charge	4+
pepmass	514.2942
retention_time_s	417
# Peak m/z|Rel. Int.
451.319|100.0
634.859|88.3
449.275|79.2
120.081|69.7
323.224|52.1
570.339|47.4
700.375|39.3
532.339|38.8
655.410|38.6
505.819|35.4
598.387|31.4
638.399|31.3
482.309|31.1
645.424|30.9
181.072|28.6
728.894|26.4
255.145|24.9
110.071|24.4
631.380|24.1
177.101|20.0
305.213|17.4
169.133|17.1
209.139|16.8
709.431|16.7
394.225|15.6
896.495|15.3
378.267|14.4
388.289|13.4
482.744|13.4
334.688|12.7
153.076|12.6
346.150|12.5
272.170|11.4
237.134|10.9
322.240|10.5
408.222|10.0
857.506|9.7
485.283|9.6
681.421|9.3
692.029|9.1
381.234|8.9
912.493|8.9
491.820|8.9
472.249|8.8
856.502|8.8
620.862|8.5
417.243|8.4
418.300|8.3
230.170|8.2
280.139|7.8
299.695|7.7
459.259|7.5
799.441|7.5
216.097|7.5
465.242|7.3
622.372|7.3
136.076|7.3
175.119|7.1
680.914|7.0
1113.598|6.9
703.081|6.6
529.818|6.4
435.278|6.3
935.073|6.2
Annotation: {"y1 +K(+304.21)": 451.319, "y2 +F": 598.387, "y2^2+": 299.695, "y3 +G": 655.410, "b1 +(+304.21)-C(+57.02)": 465.242, "b2^2+ +K(+304.21)": 449.275, "b3^2+ +L": 505.819, "b4^2+ +E": 570.339, "b5^2+ +E": 634.859, "b6^2+ +M": 700.375, "b7^2+ +G": 728.894, "Imm-F": 120.081, "intact tag": 305.213}
Shortlist:
1) (+304.21)-C(+57.02)K(+304.21)LEEMGFK(+304.21) | high
Formula: C73[13C]21H155N15[15N]6O24S2
Calculated mass: 2053.1522 Da
Share of listed intensity explained: 45%
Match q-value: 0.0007
Probable second peptide in the scan: (+304.21)-LNIPVSQVNPR (3+), giving y1 175.119, y2 272.170, y4 485.283, b2 532.339, b3 645.424, y7 799.441, y8 896.495

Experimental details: Species: Homo sapiens. Recorded for this sample: run type: fraction series; material: spinal cord tissue; extract: high-pH reversed-phase peptide fraction; fraction: 23. Proteolysis: trypsin. MS2 spectra: HCD, acquired on Orbitrap Astral.